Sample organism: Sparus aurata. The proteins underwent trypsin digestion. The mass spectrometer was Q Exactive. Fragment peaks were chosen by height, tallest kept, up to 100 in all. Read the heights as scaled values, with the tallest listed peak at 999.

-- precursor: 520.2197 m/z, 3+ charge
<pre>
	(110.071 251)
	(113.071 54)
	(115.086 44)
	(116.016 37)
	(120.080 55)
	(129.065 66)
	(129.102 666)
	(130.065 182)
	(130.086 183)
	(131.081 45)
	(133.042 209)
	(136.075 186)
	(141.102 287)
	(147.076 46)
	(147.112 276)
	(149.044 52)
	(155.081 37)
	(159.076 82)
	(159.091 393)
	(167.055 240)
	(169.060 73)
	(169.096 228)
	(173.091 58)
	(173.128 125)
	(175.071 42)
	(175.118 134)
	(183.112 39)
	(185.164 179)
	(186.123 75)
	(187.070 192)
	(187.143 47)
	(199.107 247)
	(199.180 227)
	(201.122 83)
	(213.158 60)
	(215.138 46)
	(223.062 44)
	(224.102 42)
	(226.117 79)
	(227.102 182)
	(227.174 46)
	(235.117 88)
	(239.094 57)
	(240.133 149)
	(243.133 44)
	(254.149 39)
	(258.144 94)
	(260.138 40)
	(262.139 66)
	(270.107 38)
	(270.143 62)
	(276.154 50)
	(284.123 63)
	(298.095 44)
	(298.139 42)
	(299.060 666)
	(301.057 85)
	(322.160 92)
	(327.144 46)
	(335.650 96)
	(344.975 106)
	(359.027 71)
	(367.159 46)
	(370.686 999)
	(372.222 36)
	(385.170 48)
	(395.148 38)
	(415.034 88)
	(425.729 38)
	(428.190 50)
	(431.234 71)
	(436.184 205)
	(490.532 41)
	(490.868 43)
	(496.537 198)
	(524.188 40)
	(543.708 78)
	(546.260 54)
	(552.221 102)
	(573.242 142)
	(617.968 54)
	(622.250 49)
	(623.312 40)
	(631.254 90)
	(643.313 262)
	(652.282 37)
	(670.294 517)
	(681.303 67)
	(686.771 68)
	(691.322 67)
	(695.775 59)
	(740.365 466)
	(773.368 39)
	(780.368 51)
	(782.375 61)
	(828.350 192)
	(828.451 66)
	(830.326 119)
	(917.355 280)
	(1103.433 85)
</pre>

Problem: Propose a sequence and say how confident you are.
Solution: APEGTWSC(cam)PHC(cam)EK (0.99)

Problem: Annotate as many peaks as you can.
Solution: 147.112 = y1, 276.154 = y2, 436.184 = y3, 573.242 = y4, 670.294 = y5, 335.650 = y5++, 830.326 = y6, 917.355 = y7, 1103.433 = y8, 552.221 = y8++, 631.254 = y10++, 695.775 = y11++, 496.537 = y12+++, 169.096 = b2, 298.139 = b3, 129.102 = y1-H2O, 130.086 = y1-NH3, 258.144 = y2-H2O, 652.282 = y5-H2O, 543.708 = y8-NH3++, 622.250 = y10-H2O++, 686.771 = y11-H2O++, 141.102 = a2, 270.143 = a3, 284.123 = PEG internal, 385.170 = PEGT internal, 395.148 = C(cam)PH internal, 524.188 = PHC(cam)E internal, 110.071 = imm(H), 133.042 = imm(C(cam)), 159.091 = imm(W)